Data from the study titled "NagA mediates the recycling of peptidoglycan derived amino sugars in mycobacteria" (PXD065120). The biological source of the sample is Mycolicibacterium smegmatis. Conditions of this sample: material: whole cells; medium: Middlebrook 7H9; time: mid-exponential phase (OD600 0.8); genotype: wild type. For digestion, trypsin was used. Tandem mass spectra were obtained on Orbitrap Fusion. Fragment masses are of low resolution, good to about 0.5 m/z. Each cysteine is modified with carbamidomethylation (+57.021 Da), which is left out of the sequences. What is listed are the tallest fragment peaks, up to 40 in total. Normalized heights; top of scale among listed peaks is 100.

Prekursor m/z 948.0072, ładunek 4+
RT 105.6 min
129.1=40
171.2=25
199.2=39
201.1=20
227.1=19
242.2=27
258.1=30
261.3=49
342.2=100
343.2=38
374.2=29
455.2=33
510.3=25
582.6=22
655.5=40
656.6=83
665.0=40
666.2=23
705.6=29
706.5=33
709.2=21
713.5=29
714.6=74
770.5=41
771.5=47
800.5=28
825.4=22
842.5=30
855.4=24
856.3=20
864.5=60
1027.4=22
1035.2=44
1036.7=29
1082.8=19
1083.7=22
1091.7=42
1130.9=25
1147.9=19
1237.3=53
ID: QHIAAGADHVSIQVLGEPEDLIPTLTELAGPLELKN, tentative
Peak labels: {"y2": 261.3, "y3": 374.2, "b13 2+": 665.0, "b14-H2O 2+": 705.6, "y6": 713.5, "b14 2+": 714.6, "y7": 770.5, "y10": 1083.7, "b22 2+": 1147.9}